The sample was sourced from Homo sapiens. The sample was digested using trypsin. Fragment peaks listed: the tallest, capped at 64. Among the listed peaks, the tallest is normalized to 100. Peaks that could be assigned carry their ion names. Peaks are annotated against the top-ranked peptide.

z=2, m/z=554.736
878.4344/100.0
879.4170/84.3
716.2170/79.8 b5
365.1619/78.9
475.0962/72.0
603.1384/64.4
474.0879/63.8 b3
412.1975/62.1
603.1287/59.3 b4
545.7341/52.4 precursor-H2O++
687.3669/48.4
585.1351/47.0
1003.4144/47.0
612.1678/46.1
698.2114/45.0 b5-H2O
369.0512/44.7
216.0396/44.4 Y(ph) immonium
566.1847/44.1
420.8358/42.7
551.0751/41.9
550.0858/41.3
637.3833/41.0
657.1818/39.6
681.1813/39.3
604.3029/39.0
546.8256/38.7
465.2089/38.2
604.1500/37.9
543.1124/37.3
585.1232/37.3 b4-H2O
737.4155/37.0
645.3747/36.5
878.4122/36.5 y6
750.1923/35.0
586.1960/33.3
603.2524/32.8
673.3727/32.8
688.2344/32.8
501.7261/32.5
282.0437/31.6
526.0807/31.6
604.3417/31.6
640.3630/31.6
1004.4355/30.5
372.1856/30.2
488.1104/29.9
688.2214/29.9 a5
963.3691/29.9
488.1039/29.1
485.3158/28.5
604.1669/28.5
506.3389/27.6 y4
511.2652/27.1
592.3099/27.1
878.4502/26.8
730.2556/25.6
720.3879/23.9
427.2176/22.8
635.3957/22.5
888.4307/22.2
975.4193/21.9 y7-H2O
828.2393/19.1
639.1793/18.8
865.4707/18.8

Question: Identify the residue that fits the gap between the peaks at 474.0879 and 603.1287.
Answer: A gap of 129.0408 fits glutamate (E), residue mass 129.0426.

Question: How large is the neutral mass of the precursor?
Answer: 1107.457 Da, the result of (m/z minus 1.00728) times 2.

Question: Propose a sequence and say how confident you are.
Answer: DDY[Phospho]EIFVK 98%

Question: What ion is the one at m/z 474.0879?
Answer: m/z 474.0879 is due to b3, that is, the first 3 residues (DDY), charge 1+.

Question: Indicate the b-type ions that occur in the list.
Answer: b3, b4 and b5.